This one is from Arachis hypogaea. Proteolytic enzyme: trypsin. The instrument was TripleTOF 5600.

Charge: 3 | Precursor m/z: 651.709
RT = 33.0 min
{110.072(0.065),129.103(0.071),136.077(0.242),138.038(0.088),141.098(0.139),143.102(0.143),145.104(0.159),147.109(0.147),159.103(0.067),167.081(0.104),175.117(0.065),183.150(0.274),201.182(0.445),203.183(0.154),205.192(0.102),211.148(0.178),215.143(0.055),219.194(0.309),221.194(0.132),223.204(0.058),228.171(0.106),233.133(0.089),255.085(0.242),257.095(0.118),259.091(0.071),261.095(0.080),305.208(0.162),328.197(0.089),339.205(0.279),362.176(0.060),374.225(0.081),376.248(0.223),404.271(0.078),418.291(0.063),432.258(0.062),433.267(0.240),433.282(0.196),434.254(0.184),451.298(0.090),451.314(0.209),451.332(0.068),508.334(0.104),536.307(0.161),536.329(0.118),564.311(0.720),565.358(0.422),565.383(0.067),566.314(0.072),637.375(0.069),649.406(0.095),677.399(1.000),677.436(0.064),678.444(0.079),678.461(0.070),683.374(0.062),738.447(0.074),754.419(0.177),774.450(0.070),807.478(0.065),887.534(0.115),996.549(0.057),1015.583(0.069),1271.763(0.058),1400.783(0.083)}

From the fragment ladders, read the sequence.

The precursor ion (m/z 651.709, charge 3+) has a neutral mass of 1952.105 Da.

Starting from water plus a proton (19.018), the y series reads from the C-terminus:
y1 451.314: +432.296 = K(+304.21)
y2 508.334: +57.020 = G
y3 565.358: +57.024 = G
y4 678.444: +113.086 = L/I
y5 807.478: +129.034 = E
Last y ion to whole peptide (MH+): 1145.63 = an unassigned stretch

b series | from N-terminus | start H+ (1.007):
b1 376.248: +375.241 = A with the terminal +304.21
b2 433.267: +57.019 = G
b3 564.311: +131.044 = M
b4 677.399: +113.088 = L/I
b5 774.450: +97.051 = P
b6 887.534: +113.084 = L/I
b7 1015.583: +128.049 = Q

Given the precursor mass, the b ion at 1015.583 and the y ion at 807.478 break bonds that are 131.06 apart: M

The match is the peptide [+304.2054]-AGMIPLQMELGGK[+304.2054]. Its calculated mass is 1952.105 Da. The ladders do not distinguish L from I.

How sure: confident
Labelled peaks: y1 +K[+304.2054] (451.314), y2 +G (508.334), y3 +G (565.358), y4 +L (678.444), y5 +E (807.478), b1 +[+304.2054]-A (376.248), b2 +G (433.267), b3 +M (564.311), b4 +I (677.399), b5 +P (774.450), b6 +L (887.534), b7 +Q (1015.583), a3 (536.307), tag ion (305.208)